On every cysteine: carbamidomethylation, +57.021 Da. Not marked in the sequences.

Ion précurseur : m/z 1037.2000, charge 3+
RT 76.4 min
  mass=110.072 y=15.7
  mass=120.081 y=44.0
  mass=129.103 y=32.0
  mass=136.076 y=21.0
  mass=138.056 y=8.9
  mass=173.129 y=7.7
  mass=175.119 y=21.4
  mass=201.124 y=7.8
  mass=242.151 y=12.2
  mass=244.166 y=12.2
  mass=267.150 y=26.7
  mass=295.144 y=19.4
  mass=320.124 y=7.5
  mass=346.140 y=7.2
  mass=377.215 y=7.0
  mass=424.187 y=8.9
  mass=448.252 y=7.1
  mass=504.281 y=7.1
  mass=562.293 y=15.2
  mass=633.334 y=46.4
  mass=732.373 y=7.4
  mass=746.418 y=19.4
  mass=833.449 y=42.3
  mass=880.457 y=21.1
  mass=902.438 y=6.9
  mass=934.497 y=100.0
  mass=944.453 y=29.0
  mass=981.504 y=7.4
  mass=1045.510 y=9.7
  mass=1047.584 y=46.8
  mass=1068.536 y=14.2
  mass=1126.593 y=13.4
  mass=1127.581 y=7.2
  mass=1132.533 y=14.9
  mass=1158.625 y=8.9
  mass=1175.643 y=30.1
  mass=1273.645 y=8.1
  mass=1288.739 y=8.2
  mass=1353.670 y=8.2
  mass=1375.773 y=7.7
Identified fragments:
175.119 → y1+
377.215 → y3+
448.252 → y4+
562.293 → y5+
633.334 → y6+
746.418 → y7+
833.449 → y8+
934.497 → y9+
1047.584 → y10+
1175.643 → y11+
504.281 → b4+
1126.593 → b10+
1158.625 → y11-NH3+
902.438 → b17-H2O++
201.124 → a2+
242.151 → LQ internal
110.072 → immonium H
120.081 → immonium F
Best match: LDKFAAEHTIFASN[Deamidated]TSSLQITSIANATTR [75%] or LDKFAAEHTIFASNTSSLQITSIANATTR selected as M+1 [20%]
Protein match: Hydroxyacyl-coenzyme A dehydrogenase, mitochondrial (HADH, Q16836)

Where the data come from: Sample: Homo sapiens. Experimental condition: material: breast tumor biopsy tissue; clinical group: breast adenocarcinoma. Digestion of the proteins employed trypsin. Acquired with HCD fragmentation.